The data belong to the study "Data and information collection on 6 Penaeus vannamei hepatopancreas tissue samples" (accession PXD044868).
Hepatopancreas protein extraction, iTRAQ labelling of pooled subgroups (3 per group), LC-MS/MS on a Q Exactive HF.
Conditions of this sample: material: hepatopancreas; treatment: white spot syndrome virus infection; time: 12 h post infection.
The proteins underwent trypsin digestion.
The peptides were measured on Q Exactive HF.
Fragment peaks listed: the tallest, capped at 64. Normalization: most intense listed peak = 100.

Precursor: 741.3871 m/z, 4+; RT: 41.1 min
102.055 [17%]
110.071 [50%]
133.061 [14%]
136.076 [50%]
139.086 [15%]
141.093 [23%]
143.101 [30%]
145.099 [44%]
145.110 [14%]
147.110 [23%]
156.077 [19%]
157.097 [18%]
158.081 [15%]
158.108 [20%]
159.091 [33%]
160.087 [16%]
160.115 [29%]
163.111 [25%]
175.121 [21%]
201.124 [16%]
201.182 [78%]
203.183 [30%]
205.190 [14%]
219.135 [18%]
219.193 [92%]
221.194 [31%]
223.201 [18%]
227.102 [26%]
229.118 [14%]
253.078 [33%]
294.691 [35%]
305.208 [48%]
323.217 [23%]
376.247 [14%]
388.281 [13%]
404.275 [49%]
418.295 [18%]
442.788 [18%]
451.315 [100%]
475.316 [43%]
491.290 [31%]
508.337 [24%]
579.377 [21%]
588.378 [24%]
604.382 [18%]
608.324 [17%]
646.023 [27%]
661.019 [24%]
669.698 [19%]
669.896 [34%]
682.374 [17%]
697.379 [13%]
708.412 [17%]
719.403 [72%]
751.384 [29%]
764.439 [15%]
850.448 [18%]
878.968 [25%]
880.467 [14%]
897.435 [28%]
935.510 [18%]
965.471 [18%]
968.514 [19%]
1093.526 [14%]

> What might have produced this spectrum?
[+304.2054]-WLDMN[+0.9840]QLGEK[+304.2054]EEYEHK[+304.2054] [probable]

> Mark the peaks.
imm. E: 102.055
imm. H: 110.071
imm. Y: 136.076
imm. W: 159.091
y2 2+: 294.691
y1: 451.315
b1: 491.290
y2: 588.378
b2: 604.382
b3: 719.403
b4: 850.448
y9 2+: 878.968
y4: 880.467
y10 2+: 935.510
b5: 965.471
b11-H2O 2+: 968.514
b6: 1093.526

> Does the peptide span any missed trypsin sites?
The chain stayed uncut after K10, which makes 1.

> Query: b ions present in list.
b1, b2, b3, b4, b5 and b6.

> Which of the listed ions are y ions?
y1, y2, y4, y9 and y10.

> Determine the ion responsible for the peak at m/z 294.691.
The ion y2 2+ accounts for m/z 294.691: the last 2 residues (HK), charge 2+.